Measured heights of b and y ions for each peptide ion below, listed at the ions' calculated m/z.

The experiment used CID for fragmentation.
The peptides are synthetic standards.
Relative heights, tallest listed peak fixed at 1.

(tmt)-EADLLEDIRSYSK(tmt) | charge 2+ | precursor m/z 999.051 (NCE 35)
(359.213 0.06) b1
(376.276 0.05) y1
(430.250 0.05) b2
(463.308 0.04) y2
(491.798 0.18) y6++
(545.277 0.50) b3
(549.311 0.02) y7++
(626.371 0.05) y3
(642.854 0.01) b9++
(658.361 0.14) b4
(670.375 0.03) y9++
(713.403 0.13) y4
(726.917 0.59) y10++
(771.445 0.13) b5
(784.430 0.04) y11++
(811.417 0.03) b12++
(819.949 0.16) y12++
(869.504 0.06) y5
(900.488 0.18) b6
(982.588 1.00) y6
(1015.515 0.75) b7
(1097.615 0.16) y7
(1128.599 0.03) b8
(1226.658 0.06) y8
(1284.700 0.04) b9
(1339.742 0.06) y9
(1452.826 0.24) y10
(1534.795 0.02) b11
(1567.853 0.02) y11
(1621.827 0.02) b12
(1638.890 0.04) y12

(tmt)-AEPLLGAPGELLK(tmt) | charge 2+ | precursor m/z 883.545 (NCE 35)
(301.207 0.12) b1
(376.276 0.32) y1
(430.250 0.75) b2
(443.284 0.01) y6++
(489.360 0.20) y2
(527.303 0.08) b3
(563.855 0.02) y9++
(602.444 0.32) y3
(640.387 0.35) b4
(668.924 0.06) y11++
(731.486 0.07) y4
(733.445 0.02) y12++
(753.471 0.61) b5
(788.508 0.06) y5
(810.492 0.61) b6
(885.561 0.12) y6
(956.598 0.19) y7
(978.582 0.01) b8
(1013.619 0.76) y8
(1035.604 0.02) b9
(1126.703 0.26) y9
(1164.646 0.16) b10
(1239.787 0.04) y10
(1277.730 0.09) b11
(1336.840 1.00) y11
(1390.814 0.18) b12
(1465.883 0.09) y12

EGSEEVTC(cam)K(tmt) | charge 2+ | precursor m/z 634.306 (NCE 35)
(368.715 0.03) y4++
(376.276 0.78) y1
(403.146 0.07) b4
(433.236 0.05) y5++
(497.757 0.05) y6++
(532.189 0.22) b5
(536.306 1.00) y2
(541.273 0.08) y7++
(569.784 0.05) y8++
(637.354 0.01) y3
(732.305 0.14) b7
(736.422 0.67) y4
(865.465 0.26) y5
(892.335 0.14) b8
(994.508 0.04) y6

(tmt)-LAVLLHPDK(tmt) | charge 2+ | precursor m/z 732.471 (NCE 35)
(343.254 0.11) b1
(376.276 0.61) y1
(414.291 0.23) b2
(491.303 0.22) y2
(513.360 0.41) b3
(544.837 0.01) b8++
(561.348 0.02) y8++
(588.355 1.00) y3
(626.444 0.69) b4
(725.414 0.05) y4
(739.528 0.47) b5
(838.498 0.21) y5
(876.587 0.52) b6
(951.582 0.22) y6
(973.640 0.01) b7
(1050.651 0.09) y7
(1088.667 0.26) b8
(1121.688 0.11) y8

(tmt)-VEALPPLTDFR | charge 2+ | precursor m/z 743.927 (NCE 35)
(322.187 0.82) y2
(329.239 0.11) b1
(458.281 0.26) b2
(529.318 0.51) b3
(538.262 0.01) y4
(642.402 1.00) b4
(748.399 0.02) y6
(845.452 0.72) y7
(949.592 0.04) b7
(958.536 0.11) y8
(1029.573 0.19) y9
(1050.640 0.02) b8
(1158.615 0.18) y10
(1165.667 0.64) b9
(1312.735 0.03) b10

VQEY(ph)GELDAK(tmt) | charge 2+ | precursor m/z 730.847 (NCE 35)
(228.134 0.11) b2
(357.177 0.12) b3
(376.276 0.72) y1
(431.248 0.02) y6++
(447.313 0.91) y2
(552.762 0.03) y7++
(562.340 1.00) y3
(600.207 0.38) b4
(617.284 0.67) y8++
(657.228 0.14) b5
(675.424 0.75) y4
(681.313 0.33) y9++
(786.271 0.28) b6
(804.466 0.16) y5
(861.488 0.61) y6
(899.355 0.37) b7
(1014.382 0.44) b8
(1085.419 0.28) b9
(1104.518 0.35) y7
(1233.560 0.18) y8

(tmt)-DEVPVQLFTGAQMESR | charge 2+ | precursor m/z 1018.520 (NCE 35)
(345.197 0.15) b1
(474.240 0.45) b2
(522.234 0.02) y4
(573.308 0.44) b3
(650.293 0.03) y5
(670.361 0.03) b4
(721.330 0.02) y6
(769.429 0.08) b5
(778.351 0.06) y7
(781.903 0.01) y14++
(846.425 0.01) y15++
(879.399 0.11) y8
(897.488 0.13) b6
(1026.467 0.08) y9
(1139.551 0.11) y10
(1157.640 0.06) b8
(1258.688 0.03) b9
(1267.610 0.09) y11
(1315.710 0.02) b10
(1366.678 0.02) y12
(1386.747 0.03) b11
(1463.731 1.00) y13
(1514.805 0.02) b12
(1562.800 0.13) y14
(1691.842 0.08) y15
(1774.888 0.05) b14
(1861.920 0.02) b15

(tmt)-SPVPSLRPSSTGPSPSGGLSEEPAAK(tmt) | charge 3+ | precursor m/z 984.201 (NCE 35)
(308.205 0.01) y4++
(317.202 0.16) b1
(376.276 0.27) y1
(447.313 0.15) y2
(480.764 0.02) y7++
(483.800 0.04) b7++
(513.323 0.21) b3
(518.350 0.06) y3
(532.327 0.01) b8++
(537.306 0.01) y8++
(575.843 0.02) b9++
(594.327 0.02) y10++
(610.376 0.04) b4
(615.403 1.00) y4
(619.359 0.04) b10++
(637.843 0.02) y11++
(669.883 0.05) b11++
(686.370 0.18) y12++
(697.408 0.06) b5
(698.393 0.06) b12++
(729.885 0.04) y13++
(744.445 0.23) y5
(746.920 0.02) b13++
(778.412 0.05) y14++
(790.436 0.13) b14++
(806.923 0.07) y15++
(810.492 0.10) b6
(838.962 0.10) b15++
(857.446 0.07) y16++
(873.488 0.15) y6
(882.478 0.11) b16++
(900.962 0.01) y17++
(910.989 0.12) b17++
(939.500 0.18) b18++
(944.479 0.35) y18++
(960.520 0.33) y7
(966.593 0.26) b7
(993.005 0.05) y19++
(1039.558 0.15) b20++
(1063.646 0.02) b8
(1071.055 0.01) y20++
(1073.604 0.09) y8
(1104.079 0.26) b21++
(1127.597 0.05) y21++
(1130.625 0.09) y9
(1150.678 0.04) b9
(1168.600 0.56) b22++
(1171.114 0.07) y22++
(1187.647 0.11) y10
(1217.127 0.02) b23++
(1219.640 0.98) y23++
(1237.710 0.05) b10
(1252.645 0.17) b24++
(1269.174 0.04) y24++
(1274.679 0.10) y11
(1288.164 0.16) b25++
(1317.700 0.72) y25++
(1338.758 0.07) b11
(1371.732 0.18) y12
(1395.779 0.10) b12
(1458.764 0.02) y13
(1555.817 0.04) y14
(1579.864 0.09) b14
(1612.838 0.05) y15
(1676.917 0.02) b15
(1713.886 0.01) y16
(1800.918 0.01) y17
(1985.002 0.06) y19
(1991.076 0.01) b19

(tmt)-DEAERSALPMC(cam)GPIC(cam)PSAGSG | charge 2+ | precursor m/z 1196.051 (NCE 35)
(345.197 0.02) b1
(474.240 0.04) b2
(475.215 0.10) y6
(545.277 0.03) b3
(635.245 0.08) y7
(674.319 0.06) b4
(745.352 0.02) b11++
(773.863 0.04) b12++
(822.390 0.06) b13++
(830.421 0.05) b5
(845.382 0.05) y9
(878.932 0.11) b14++
(902.404 0.08) y10
(917.453 0.04) b6
(959.434 0.25) y19++
(988.490 0.16) b7
(1007.473 0.03) b16++
(1023.956 0.02) y20++
(1050.989 0.06) b17++
(1062.434 0.05) y11
(1086.508 0.17) b18++
(1101.574 1.00) b8
(1115.019 0.06) b19++
(1158.535 0.16) b20++
(1290.528 0.42) y13
(1329.667 0.09) b10
(1403.612 0.04) y14
(1489.698 0.03) b11
(1546.719 0.08) b12
(1717.782 0.04) y17
(1756.856 0.11) b14
(1916.887 0.04) b15
(1917.862 0.07) y19

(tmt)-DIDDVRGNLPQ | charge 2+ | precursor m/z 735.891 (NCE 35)
(244.129 0.05) y2
(345.197 0.14) b1
(458.281 0.05) b2
(472.256 0.04) b6++
(557.788 0.13) b8++
(573.308 0.34) b3
(614.330 0.11) b9++
(662.857 0.08) b10++
(684.379 0.02) y6
(688.335 1.00) b4
(783.447 0.94) y7
(787.404 0.06) b5
(898.474 0.27) y8
(943.505 0.03) b6
(1013.501 0.05) y9
(1114.569 0.02) b8
(1126.585 0.09) y10
(1227.653 0.06) b9

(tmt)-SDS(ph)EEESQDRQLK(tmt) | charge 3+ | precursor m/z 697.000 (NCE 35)
(317.202 0.17) b1
(376.276 0.33) y1
(387.263 0.78) y4++
(432.229 0.42) b2
(444.777 0.11) y5++
(489.360 0.17) y2
(508.806 0.06) y6++
(552.322 0.56) y7++
(599.228 0.33) b3
(616.843 0.36) y8++
(617.418 0.50) y3
(681.365 0.31) y9++
(728.270 0.08) b4
(736.791 0.17) b10++
(745.886 0.36) y10++
(773.519 0.06) y4
(829.385 0.39) y11++
(857.313 0.22) b5
(886.899 0.03) y12++
(888.546 0.22) y5
(986.355 0.11) b6
(1103.637 1.00) y7
(1201.446 0.06) b8
(1316.473 0.06) b9